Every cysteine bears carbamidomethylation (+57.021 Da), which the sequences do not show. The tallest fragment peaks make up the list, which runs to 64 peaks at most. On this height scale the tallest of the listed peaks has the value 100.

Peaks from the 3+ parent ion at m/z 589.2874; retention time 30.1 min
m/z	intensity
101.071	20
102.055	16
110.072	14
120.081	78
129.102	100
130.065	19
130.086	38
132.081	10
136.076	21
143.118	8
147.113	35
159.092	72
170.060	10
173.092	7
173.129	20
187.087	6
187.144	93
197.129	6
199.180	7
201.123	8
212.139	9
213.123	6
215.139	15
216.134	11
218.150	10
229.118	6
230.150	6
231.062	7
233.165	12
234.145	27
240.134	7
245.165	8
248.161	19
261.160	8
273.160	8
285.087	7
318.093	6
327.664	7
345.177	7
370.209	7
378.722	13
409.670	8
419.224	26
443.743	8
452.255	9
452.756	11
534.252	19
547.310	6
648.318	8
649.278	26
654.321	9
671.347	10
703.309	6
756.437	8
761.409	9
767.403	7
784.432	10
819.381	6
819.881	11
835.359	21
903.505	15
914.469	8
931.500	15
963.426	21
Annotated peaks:
147.113 → y1
234.145 → y2
419.224 → y4
534.252 → y5
649.278 → y6
835.359 → y7
819.381 → y14^2+
671.347 → b6
784.432 → b7
931.500 → b8
129.102 → y1-H2O
130.086 → y1-NH3
216.134 → y2-H2O
345.177 → y3-NH3
173.092 → y3-NH3^2+
409.670 → y7-NH3^2+
240.134 → b2-H2O
654.321 → b6-NH3
327.664 → b6-NH3^2+
767.403 → b7-NH3
914.469 → b8-NH3
230.150 → a2
756.437 → a7
903.505 → a8
231.062 → internal DD
233.165 → internal LF-CO
261.160 → internal LF
101.071 → imm. Q
102.055 → imm. E
120.081 → imm. F
159.092 → imm. W
819.881 → y14^2+ iso1
Proposed peptide: KEARGELFWDDGQSK - 0.99
PTMs: none; Precursor mass error: -1.6 ppm; Bonds covered: 9 of 14; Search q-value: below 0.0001; Source protein: Sucrase-isomaltase, intestinal (Mgam, A0A571BF69); Protein's organism: Mus musculus; Residues whose order the peaks leave open: E2-E6, G12-Q13

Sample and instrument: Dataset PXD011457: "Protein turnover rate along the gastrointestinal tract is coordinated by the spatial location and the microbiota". The sample is from Mus musculus. Conditions of this sample: fraction: SAX fraction pH 3. Proteins were cut into peptides with trypsin. Dissociation method: HCD.